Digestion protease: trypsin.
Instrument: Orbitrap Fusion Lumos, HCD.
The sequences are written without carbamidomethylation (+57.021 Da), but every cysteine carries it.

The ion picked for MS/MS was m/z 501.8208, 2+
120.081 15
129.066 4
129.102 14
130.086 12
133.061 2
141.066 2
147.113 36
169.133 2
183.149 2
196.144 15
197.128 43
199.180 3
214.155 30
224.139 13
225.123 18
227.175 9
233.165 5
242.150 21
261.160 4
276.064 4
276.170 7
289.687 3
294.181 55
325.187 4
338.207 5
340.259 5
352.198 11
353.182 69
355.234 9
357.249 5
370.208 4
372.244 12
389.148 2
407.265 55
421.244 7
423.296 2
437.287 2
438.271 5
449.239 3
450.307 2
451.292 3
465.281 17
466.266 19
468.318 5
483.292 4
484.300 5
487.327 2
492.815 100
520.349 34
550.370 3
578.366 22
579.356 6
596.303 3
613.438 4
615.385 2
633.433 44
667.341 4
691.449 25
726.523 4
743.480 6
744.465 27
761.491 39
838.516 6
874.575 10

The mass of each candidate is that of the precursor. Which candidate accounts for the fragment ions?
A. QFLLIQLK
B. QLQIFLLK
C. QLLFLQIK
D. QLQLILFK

D, sequence QLQLILFK. For the b and y ions, the match counts are 3 for A, 8 for B, 6 for C and 10 for D.

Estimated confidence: 99%
Annotation: 120.081 is F immonium | 129.102 is y1-H2O+ | 130.086 is y1-NH3+ | 147.113 is y1+ | 199.180 is int LI-CO | 214.155 is a2+ | 224.139 is b2-H2O+ | 225.123 is b2-NH3+ | 227.175 is int LI | 233.165 is int LF-CO | 242.150 is b2+ | 261.160 is int LF | 276.170 is y2-H2O+ | 294.181 is y2+ | 340.259 is int LIL | 352.198 is b3-H2O+ | 353.182 is b3-NH3+ | 355.234 is int LQL | 370.208 is b3+ | 407.265 is y3+ | 465.281 is b4-H2O+ | 466.266 is b4-NH3+ | 468.318 is int LQLI | 483.292 is b4+ | 487.327 is int LILF | 492.815 is precursor-H2O++ | 520.349 is y4+ | 578.366 is b5-H2O+ | 633.433 is y5+ | 691.449 is b6-H2O+ | 744.465 is y6-NH3+ | 761.491 is y6+ | 838.516 is b7-H2O+ | 874.575 is y7+